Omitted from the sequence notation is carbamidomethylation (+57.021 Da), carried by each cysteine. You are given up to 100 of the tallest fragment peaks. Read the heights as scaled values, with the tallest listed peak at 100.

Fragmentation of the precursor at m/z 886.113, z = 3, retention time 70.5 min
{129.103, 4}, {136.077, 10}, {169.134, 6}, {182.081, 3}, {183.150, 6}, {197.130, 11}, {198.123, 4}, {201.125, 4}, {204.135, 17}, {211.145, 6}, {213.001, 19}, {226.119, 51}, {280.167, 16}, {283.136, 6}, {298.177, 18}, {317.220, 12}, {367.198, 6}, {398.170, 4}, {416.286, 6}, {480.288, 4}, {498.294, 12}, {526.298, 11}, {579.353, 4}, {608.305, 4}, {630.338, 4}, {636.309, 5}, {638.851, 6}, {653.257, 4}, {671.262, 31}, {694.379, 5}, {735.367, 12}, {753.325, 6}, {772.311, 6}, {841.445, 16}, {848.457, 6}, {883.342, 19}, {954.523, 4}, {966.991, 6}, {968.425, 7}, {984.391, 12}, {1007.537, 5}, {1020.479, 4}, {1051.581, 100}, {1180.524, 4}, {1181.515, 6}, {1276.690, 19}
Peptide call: LSPVTPANDASDPDPQPLFDYVIGK [99%]
Modified residues: none | Bonds covered: 12 of 24 | Protein match: Oxidoreductase, FMN-binding (BruAb2_0331, Q579C2) | Stretches of unproven order: L1-S2, V4-T5, P6-D14, P15-Q16, G24-K25
Matched peaks: y2 +GK 204.14; y3 +I 317.22; y4 +V 416.29; y5 +Y 579.35; y6 +D 694.38; y7 +F 841.45; y8 +L 954.52; y9 +P 1051.58; y9^2 526.30; y11 +PQ 1276.69; y11^2 638.85; b2 +LS 201.13; b3 +P 298.18; b5 +VT 498.29; y1-18 129.10; y11-17^2 630.34; b3-18 280.17; b5-18 480.29; internal-PV-28 169.13; internal-PL-28 183.15; internal-PV 197.13; internal-PQ-28 198.12; internal-PL 211.15; internal-PQ 226.12; internal-PAND 398.17; Imm-Y 136.08

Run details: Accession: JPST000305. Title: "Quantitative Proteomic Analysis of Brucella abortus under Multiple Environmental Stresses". The sample was taken from Brucella abortus. Recorded for this sample: strain: 104-M; material: cells. The proteins underwent trypsin digestion. MS instrument: Q Exactive.